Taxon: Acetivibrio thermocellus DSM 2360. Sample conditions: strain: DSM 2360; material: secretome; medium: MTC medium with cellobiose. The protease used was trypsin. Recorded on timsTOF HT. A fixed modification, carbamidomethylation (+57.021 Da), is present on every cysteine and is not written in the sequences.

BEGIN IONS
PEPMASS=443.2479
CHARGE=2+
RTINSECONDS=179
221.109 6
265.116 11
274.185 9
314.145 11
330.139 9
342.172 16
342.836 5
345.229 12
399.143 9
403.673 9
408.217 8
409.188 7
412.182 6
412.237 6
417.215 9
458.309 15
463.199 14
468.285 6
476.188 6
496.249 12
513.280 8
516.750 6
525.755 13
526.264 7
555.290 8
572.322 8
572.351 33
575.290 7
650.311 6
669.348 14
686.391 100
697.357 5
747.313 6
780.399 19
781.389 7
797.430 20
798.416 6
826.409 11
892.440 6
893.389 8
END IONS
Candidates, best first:
1) AQNNIAVR [firm, 99%]
PTMs: none
Formula: C36H64N14O12
Intensity explained: 41%
Bond coverage: 5 of 7
Protein's organism: Acetivibrio thermocellus
Observed mass: 884.481 Da
Peptide ends: one end was not made by the enzyme
Order not fixed by the main ion series: A1-Q2, V7-R8
Peaks accounted for: {"y2": 274.185, "y3": 345.229, "y4": 458.309, "y5": 572.351, "y6": 686.391, "b3": 314.145, "y7-NH3": 797.430}